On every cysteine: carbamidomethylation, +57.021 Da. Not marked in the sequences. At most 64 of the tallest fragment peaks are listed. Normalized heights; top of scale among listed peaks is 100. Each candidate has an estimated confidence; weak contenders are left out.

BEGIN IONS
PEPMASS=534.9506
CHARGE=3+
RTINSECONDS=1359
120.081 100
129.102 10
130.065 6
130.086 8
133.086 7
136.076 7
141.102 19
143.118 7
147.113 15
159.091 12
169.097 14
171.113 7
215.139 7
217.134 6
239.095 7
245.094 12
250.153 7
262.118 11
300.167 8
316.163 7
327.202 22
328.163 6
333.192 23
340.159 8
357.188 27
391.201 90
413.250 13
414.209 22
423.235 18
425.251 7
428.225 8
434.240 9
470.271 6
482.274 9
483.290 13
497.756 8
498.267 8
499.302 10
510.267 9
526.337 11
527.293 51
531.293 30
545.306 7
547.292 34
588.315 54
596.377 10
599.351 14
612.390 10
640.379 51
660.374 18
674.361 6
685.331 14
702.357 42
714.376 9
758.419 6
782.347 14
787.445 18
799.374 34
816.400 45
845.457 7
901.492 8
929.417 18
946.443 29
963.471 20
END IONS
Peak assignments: imm F 120.081; y1-H2O 129.102; y1-NH3 130.086; int. GI-CO 143.118; y1 147.113; imm W 159.091; int. GI 171.113; int. FN 262.118; int. K(gg)G 300.167; y2-NH3 316.163; y2 333.192; b2-NH3 340.159; b2 357.188; int. K(gg)GI 413.250; b3 414.209; y3 434.240; a4 499.302; b4-NH3 510.267; int. K(gg)GII 526.337; b4 527.293; y4 531.293; y5 588.315; b5 640.379; y6-NH3 685.331; y6 702.357; b6 787.445; y7-NH3 799.374; y7 816.400; b7 901.492; y8-NH3 946.443; y8 963.471
First choice: NK(gg)GIIFNNGPTWK
Match probability: 0.99
Mods: a diglycine remnant of ubiquitin on K2
Calculated monoisotopic mass: 1601.8314 Da
Precursor error: -0.9 ppm
Matched intensity: 62%
Bonds covered: 11 of 12
Precursor neutral mass: 1601.830 Da
Order taken from the database: N1-K2

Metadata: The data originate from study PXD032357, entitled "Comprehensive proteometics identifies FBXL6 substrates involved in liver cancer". Sample source (organism): Mus musculus. Sample conditions: material: liver tissue; health: normal tissue. Proteolytic enzyme: trypsin. Instrument used: Orbitrap Fusion. Fragmentation used: HCD.